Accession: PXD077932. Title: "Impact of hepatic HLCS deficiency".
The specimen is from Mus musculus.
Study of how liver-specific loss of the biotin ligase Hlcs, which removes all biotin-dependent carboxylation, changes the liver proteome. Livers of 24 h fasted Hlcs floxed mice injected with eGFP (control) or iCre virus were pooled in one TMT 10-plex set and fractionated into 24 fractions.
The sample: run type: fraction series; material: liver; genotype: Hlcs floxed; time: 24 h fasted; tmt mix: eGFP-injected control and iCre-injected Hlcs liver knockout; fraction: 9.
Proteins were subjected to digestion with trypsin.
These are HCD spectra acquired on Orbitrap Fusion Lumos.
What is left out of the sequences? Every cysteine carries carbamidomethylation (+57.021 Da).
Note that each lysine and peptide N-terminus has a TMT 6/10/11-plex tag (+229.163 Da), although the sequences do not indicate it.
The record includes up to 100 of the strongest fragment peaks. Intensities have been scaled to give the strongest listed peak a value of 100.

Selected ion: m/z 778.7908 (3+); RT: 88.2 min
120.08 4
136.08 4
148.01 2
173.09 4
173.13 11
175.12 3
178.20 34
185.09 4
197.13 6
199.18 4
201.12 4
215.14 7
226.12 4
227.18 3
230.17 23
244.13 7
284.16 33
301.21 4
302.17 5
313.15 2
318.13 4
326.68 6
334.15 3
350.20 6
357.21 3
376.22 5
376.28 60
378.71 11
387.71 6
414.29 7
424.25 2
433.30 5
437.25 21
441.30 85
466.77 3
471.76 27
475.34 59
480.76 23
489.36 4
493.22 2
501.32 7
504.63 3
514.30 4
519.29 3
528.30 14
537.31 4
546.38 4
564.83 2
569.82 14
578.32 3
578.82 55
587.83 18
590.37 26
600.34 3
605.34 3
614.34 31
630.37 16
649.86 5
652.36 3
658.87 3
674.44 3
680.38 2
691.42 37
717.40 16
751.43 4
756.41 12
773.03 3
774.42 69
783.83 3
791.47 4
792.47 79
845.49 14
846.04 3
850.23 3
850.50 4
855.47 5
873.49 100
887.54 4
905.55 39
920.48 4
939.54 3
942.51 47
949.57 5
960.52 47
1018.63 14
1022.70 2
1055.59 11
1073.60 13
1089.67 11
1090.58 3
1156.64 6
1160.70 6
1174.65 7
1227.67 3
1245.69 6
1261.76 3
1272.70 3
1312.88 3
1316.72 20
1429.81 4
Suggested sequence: GHEVVVVIPEVSWQLGK, probability 0.70 or none of these, probability 0.30
Annotation:
230.17	tag ion
326.68	b4 2+
376.22	b5 2+
376.28	y1
424.25	b2
433.30	y2
546.38	y3
652.36	b4
674.44	y4
751.43	b5
792.47	y12 2+
850.50	b6
949.57	b7
1272.70	y9